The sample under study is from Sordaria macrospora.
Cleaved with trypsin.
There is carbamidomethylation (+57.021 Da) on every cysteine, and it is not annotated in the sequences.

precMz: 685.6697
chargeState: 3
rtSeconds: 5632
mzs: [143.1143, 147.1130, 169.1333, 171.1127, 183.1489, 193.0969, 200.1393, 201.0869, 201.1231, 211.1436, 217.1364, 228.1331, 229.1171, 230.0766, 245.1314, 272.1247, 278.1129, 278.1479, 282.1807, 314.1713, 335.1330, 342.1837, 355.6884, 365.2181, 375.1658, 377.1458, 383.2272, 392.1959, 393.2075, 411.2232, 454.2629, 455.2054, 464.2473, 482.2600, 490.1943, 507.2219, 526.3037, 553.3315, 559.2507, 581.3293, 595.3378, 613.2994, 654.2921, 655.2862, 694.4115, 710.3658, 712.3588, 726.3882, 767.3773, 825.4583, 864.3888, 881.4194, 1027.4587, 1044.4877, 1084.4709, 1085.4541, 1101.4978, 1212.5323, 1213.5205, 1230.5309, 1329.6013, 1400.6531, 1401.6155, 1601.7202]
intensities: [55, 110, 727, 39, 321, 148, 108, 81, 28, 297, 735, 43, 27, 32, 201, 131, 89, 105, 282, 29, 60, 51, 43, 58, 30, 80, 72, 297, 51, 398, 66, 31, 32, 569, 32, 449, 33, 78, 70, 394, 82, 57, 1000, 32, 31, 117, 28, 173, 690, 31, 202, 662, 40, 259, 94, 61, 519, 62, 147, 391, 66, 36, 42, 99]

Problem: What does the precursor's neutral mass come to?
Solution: The expression (m/z − 1.00728) × 3 evaluates to 2053.987 Da.

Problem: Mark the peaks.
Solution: y1 +K (147.11), y2 +M (278.15), y3 +N (392.20), y4 +D (507.22), y5 +F (654.29), y6 +L (767.38), y7 +N (881.42), y8 +Y (1044.49), y9 +G (1101.50), y10 +E (1230.53), y11 +V (1329.60), y12 +A (1400.65), b2 +IM (245.13), b3 +P (342.18), b5 +LA (526.30), b7 +EA (726.39), b8 +V (825.46), y3-NH3 (375.17), y4-NH3 (490.19), y7-NH3 (864.39), y8-NH3 (1027.46), y9-NH3 (1084.47), y10-H2O (1212.53), y10-NH3 (1213.52), a2 (217.14), AV internal (171.11), PL-CO internal (183.15), NL-CO internal (200.14), AE internal (201.09), VE-CO internal (201.12), PL internal (211.14), NL internal (228.13), VE internal (229.12), DN internal (230.08), AEA internal (272.12), YN internal (278.11), PLA internal (282.18), LAE internal (314.17), GYN internal (335.13), FDN internal (377.15), PLAE internal (411.22), PLAEA internal (482.26), PLAEAV internal (581.33)

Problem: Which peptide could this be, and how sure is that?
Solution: {"IMPLAEAVEGYNLFDNMK": "99%"}

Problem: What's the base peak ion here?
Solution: The peak at m/z 654.2921 is y5: the last 5 residues (FDNMK), charge 1+.

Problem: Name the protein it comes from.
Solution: S-(Hydroxymethyl)glutathione dehydrogenase (SMACR_00118, A0A8S8ZQR7), residues 348 to 365.

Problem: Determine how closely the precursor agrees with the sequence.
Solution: From the calculated m/z, 685.6690, an error of +1.0 ppm follows.

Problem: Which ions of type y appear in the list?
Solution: y1, y2, y3, y4, y5, y6, y7, y8, y9, y10, y11 and y12.